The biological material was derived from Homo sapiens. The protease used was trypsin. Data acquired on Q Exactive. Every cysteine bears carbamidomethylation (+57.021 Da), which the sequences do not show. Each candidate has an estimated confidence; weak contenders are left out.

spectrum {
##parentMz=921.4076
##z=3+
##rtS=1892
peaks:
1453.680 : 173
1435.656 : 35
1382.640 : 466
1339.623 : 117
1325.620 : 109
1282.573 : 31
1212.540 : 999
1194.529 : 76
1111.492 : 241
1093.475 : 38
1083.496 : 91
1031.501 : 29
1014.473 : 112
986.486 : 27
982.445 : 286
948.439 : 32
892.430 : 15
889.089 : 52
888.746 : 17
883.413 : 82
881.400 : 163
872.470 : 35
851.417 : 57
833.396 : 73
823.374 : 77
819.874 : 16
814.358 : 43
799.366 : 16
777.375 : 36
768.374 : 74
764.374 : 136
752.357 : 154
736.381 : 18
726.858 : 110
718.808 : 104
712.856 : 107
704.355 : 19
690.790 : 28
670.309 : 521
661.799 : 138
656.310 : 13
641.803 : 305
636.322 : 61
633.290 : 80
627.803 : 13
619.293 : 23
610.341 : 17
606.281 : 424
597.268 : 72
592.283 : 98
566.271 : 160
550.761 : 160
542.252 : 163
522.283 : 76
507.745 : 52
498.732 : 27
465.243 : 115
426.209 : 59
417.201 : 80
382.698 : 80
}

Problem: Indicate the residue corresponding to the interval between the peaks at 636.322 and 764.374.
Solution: Taking the difference yields 128.052, in agreement with glutamine (Q), residue mass 128.059.

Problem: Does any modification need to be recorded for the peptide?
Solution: Reportable modification: yes; phosphorylation on S9.

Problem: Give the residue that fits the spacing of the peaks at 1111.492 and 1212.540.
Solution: The interval measures 101.048 and matches threonine (T), residue mass 101.048.

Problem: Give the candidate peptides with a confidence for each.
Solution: {"RVEHNQSYS[+79.9663]QAGITETEWTSGSSK": 0.98}

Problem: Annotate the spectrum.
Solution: 1212.54: y11, 670.31: b12-H3PO4^2, 1382.64: y13, 606.28: b10-H3PO4^2, 641.80: b11-H3PO4^2, 982.45: y9, 1111.49: y10, 1453.68: y14, 542.25: b9-H3PO4^2, 881.40: y8, 566.27: y6, 752.36: y7, 764.37: b6, 1339.62: b12-H3PO4, 1014.47: b8, 726.86: b13-H3PO4^2, 1325.62: y12, 1083.50: b9-H3PO4, 382.70: b6^2, 417.20: b7-H2O^2, 522.28: b4, 1194.53: y11-H2O, 833.40: b7-H2O, 636.32: b5, 426.21: b7^2, 851.42: b7, 507.75: b8^2, 1093.48: y10-H2O, 777.38: b14-H3PO4^2, 1435.66: y14-H2O, 690.79: b11^2, 986.49: a8, 498.73: b8-H2O^2, 619.29: b5-NH3, 736.38: a6, 888.75: p-H3PO4^3, 892.43: b16-H3PO4^2

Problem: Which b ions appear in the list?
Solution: b4, b5, b6, b7, b8 and b11.

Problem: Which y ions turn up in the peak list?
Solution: y6, y7, y8, y9, y10, y11, y12, y13 and y14.

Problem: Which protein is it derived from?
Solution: Lamina-associated polypeptide 2, isoforms beta/gamma (TMPO, P42167), residues 216 to 239.